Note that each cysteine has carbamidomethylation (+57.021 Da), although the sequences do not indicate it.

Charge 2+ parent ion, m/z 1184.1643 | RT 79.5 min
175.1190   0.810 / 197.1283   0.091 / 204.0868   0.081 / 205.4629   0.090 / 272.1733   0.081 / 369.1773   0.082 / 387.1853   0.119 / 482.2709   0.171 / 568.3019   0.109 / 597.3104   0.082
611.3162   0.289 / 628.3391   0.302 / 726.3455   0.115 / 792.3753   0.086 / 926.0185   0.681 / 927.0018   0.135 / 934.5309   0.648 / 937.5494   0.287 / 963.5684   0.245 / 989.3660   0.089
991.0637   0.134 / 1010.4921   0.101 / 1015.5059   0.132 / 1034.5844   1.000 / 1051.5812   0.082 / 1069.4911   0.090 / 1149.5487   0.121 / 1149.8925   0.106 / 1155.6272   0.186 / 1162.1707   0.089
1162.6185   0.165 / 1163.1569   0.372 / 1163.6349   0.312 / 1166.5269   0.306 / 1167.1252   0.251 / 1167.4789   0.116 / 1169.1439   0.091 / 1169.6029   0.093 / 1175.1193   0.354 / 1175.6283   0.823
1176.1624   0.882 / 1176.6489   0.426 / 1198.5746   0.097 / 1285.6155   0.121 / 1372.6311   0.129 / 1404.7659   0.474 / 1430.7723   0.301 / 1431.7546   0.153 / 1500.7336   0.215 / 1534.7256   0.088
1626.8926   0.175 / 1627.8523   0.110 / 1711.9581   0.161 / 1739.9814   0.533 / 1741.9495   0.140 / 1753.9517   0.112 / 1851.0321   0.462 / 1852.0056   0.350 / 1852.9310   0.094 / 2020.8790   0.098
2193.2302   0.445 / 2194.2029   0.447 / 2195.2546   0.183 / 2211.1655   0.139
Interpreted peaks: 175.1190 = y1 +R, 628.3391 = y6, 937.5494 = y9 +PVL, 1051.5812 = y10 +N, 1404.7659 = y13 +PQQ, 934.5309 = y17^2, 991.0637 = y18^2 +L, 1034.5844 = y19^2 +S, 1155.6272 = y21^2 +LE, 387.1853 = b4, 963.5684 = b9, 1430.7723 = b13, 1626.8926 = b15 +PV, 1739.9814 = b16 +L, 2193.2302 = b21, 611.3162 = y6-NH3, 1162.6185 = y11-NH3, 1753.9517 = y16-NH3, 1851.0321 = y17-NH3, 926.0185 = y17-NH3^2, 369.1773 = b4-H2O, 1175.6283 = precursor-NH3^2, 197.1283 = PV internal
Interpretation: GLESLPPLRPQQNPVLPVAGER
Est. probability: 90%
Chemical formula: C105H175N31O31
Theoretical neutral mass: 2366.3070 Da
Error: +3.0 ppm
Matched intensity: 53%
Backbone bonds with an ion: 10 of 21
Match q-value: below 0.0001
Protein: Methionine--tRNA ligase, cytoplasmic (MARS1, P56192)
Protein positions: 243-264
Organism: Homo sapiens
Measured neutral mass: 2366.314 Da
Order not shown by the fragments: L2-E3, P6-R9, P10-Q12, P14-V15, P17-E21

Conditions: Sample from Homo sapiens. Whole-cell lysates of DIPG cells immunoprecipitated with anti-Flag affinity gel, eluates run on SDS-PAGE, Coomassie-stained bands excised, in-gel digested and analysed by LC-MS/MS on a Q Exactive HF; database search against human UniProt at 1% FDR. For digestion, trypsin was used. Fragmentation by HCD; spectra measured on Q Exactive HF.